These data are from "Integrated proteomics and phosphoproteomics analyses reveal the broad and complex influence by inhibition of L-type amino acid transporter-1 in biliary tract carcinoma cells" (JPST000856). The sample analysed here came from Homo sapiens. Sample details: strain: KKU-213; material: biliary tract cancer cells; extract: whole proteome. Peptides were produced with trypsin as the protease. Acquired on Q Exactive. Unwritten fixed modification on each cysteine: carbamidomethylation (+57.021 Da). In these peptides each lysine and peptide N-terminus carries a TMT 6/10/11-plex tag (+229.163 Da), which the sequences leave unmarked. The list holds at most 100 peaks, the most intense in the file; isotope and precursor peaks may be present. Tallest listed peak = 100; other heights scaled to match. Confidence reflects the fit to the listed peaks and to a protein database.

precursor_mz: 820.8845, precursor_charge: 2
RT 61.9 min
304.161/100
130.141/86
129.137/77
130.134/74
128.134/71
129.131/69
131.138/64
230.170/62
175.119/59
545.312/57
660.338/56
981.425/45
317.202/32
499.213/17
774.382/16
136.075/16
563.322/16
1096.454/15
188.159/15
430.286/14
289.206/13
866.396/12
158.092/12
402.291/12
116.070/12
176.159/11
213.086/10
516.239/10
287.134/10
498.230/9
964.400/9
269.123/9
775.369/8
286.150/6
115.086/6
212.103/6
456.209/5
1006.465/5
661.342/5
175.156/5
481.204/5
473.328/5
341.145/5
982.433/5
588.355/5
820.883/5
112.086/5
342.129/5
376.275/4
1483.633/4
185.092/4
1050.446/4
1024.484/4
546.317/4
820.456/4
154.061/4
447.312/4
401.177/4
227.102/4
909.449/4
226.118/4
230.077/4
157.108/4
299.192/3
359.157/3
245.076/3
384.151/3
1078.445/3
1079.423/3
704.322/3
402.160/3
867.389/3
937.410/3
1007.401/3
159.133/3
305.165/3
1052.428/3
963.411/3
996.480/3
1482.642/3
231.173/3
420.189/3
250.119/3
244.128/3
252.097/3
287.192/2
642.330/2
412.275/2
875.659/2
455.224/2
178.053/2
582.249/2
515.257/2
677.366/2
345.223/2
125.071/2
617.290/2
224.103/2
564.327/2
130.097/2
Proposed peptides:
1) SLDN[Deamidated]NYSTPN[Deamidated]ER (secure, 99%)
Elemental formula: C65[13C]4H106N17[15N]O28
Theoretical neutral mass: 1639.7528 Da
Precursor mass error: +1.0 ppm
Explained intensity: 83%
Backbone bonds with an ion: 10 of 11
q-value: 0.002
From protein: Catenin delta-1 (CTNND1, O60716)
Species: Homo sapiens
Measured neutral mass: 1639.754 Da
Interpreted peaks: [(304.161, "y2"), (130.141, "reporter"), (129.137, "reporter"), (130.134, "reporter"), (128.134, "reporter"), (129.131, "reporter"), (131.138, "reporter"), (230.170, "intact tag"), (175.119, "y1"), (545.312, "b3"), (660.338, "b4"), (981.425, "y8"), (317.202, "b1"), (499.213, "y4-NH3"), (774.382, "b5"), (136.075, "imm(Y)"), (1096.454, "y9"), (430.286, "b2"), (289.206, "a1"), (158.092, "y1-NH3"), (402.291, "a2"), (213.086, "int(PN[Deamidated])"), (516.239, "y4"), (287.134, "y2-NH3"), (498.230, "y4-H2O"), (964.400, "y8-NH3"), (286.150, "y2-H2O"), (1006.465, "b7-H2O"), (661.342, "b4 isotope"), (982.433, "y8 isotope"), (820.883, "precursor++"), (112.086, "imm(R-NH3)"), (342.129, "int(PN[Deamidated]E)"), (185.092, "int(PN[Deamidated]-CO)"), (1024.484, "b7"), (546.317, "b3 isotope"), (401.177, "y3-H2O"), (230.077, "int(N[Deamidated]N)"), (157.108, "y1-H2O"), (245.076, "int(N[Deamidated]E)"), (1078.445, "y9-H2O"), (1079.423, "y9-NH3"), (704.322, "y6"), (402.160, "y3-NH3"), (867.389, "y7"), (305.165, "y2 isotope"), (963.411, "y8-H2O"), (996.480, "a7"), (231.173, "intact tag isotope"), (642.330, "b4-H2O"), (412.275, "b2-H2O"), (617.290, "y5")]